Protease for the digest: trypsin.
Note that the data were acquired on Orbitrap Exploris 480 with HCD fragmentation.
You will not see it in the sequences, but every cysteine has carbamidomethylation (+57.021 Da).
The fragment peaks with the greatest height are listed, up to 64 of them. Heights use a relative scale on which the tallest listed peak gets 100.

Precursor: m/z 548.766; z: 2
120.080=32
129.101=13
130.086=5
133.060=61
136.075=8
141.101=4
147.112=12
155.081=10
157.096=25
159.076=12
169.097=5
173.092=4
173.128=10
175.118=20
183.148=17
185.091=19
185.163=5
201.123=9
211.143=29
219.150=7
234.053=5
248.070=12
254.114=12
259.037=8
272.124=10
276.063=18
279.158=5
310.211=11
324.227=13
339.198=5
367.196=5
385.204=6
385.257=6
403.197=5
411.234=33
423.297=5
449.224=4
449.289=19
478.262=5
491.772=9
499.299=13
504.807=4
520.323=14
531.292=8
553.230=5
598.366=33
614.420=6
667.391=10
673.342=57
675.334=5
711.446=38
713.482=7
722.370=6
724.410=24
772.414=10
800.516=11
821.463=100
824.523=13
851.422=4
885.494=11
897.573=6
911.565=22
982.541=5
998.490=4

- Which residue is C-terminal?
  The residue is arginine (R).

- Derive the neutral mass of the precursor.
  In daltons, 1095.517, from (m/z − 1.00728) × 2.

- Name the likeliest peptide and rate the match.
  DCPGFFVVR
Reliability: 99%

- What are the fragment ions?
  y1 (175.118); y4 (520.323); y5 (667.391); y6 (724.410); y7 (821.463); y7(2+) (411.234); b2 (276.063); a2 (248.070); imm(F) (120.080)

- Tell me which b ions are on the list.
  b2.

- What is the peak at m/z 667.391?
  m/z: 667.391 | Ion: y5 | Description: the last 5 residues (FFVVR), charge 1+

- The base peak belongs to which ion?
  At m/z 821.463: y7, corresponding to the last 7 residues (PGFFVVR), charge 1+.